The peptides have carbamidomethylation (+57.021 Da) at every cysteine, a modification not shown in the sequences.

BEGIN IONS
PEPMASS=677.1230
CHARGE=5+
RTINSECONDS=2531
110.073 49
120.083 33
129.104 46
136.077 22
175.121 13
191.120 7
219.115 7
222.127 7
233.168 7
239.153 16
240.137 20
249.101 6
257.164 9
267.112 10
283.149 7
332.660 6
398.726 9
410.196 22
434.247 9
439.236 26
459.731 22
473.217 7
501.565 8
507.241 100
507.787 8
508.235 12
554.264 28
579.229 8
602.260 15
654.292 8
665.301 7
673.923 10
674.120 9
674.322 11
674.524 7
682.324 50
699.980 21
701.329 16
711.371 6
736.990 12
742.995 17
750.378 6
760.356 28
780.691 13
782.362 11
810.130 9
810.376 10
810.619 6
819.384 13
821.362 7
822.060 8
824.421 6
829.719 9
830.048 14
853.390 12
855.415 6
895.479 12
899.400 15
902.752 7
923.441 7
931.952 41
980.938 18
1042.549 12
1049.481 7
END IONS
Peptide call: KQKEYFAFIEHYYDSRNDEVHQDTYR
Confidence: very high, 99%
Other candidates: n/a
Mods: none | Chemical formula: C152H213N41O48 | Theoretical neutral mass: 3380.5487 Da | Error: +8.8 ppm | Backbone bonds with an ion: 15 of 25 | Protein: TBC1 domain family member 22A (TBC1D22A, Q8WUA7) | Position in protein: 253-278 | Observed mass: 3380.579 Da
Annotation: y12+++ 507.241, y5 682.324, imm H 110.073, b14++ 931.952, imm F 120.083, y4 554.264, y12++ 760.356, y3 439.236, y6++ 410.196, y7++ 459.731, imm Y 136.077, y16+++ 699.980, b2-NH3 240.137, y15++ 980.938, y17+++ 742.995, b2-H2O 239.153, y14++ 899.400, y19+++ iso1 830.048, y1 175.121, y18+++ 780.691, y6 819.384, b7 895.479, y20+++ 853.390, b8 1042.549, internal EH 267.112, b2 257.164, y19+++ 829.719, y15+++ 654.292, b19+++ 822.060, internal HYYD 579.229, internal FA 219.115, b14-NH3++ 923.441, internal FA-CO 191.120, y5-NH3 665.301, internal DSRN 473.217, internal EH-H2O 249.101, b11++ 711.371, y5-H2O++ 332.660

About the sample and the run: The sample was obtained from Homo sapiens. The sample was digested using trypsin. Ions fragmented via HCD.